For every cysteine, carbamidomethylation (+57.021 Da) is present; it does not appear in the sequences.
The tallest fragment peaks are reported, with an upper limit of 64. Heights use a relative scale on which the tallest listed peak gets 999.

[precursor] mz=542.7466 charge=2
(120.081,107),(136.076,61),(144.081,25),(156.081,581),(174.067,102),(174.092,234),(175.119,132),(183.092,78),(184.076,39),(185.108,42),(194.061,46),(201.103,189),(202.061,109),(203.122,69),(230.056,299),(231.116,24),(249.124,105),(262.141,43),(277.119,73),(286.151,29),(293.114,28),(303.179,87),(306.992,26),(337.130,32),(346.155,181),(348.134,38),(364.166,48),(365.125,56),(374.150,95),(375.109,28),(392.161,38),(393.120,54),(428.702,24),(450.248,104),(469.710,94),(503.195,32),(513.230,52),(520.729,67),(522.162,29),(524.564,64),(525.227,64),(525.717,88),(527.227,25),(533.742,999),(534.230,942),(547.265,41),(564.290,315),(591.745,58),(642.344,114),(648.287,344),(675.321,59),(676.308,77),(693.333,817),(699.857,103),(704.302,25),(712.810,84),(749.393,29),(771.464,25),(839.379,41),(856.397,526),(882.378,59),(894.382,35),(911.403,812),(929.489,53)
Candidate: (+42.01)-WYENFQR
Estimated probability: 99%
Other candidates: n/a
Modified residues: acetylation on the N-terminus; Formula: C51H65N13O14; Monoisotopic mass: 1083.4774 Da; Precursor mass error: +1.2 ppm; Matched intensity: 51%; Backbone bonds with an ion: 6 of 6; Protein: Protein Hikeshi (HIKESHI, Q53FT3); Order not shown by the fragments: none
Peak assignments:
175.119 y1
303.179 y2
450.248 y3
564.290 y4
693.333 y5
856.397 y6
428.702 y6++
392.161 b2
286.151 y2-NH3
547.265 y4-NH3
675.321 y5-H2O
676.308 y5-NH3
374.150 b2-H2O
503.195 b3-H2O
201.103 a1
364.166 a2
533.742 precursor-H2O++
534.230 precursor-NH3++
293.114 internal YE
120.081 immonium F
136.076 immonium Y

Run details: The biological source of the sample is Homo sapiens. Digested with trypsin. MS2 fragmentation method: HCD.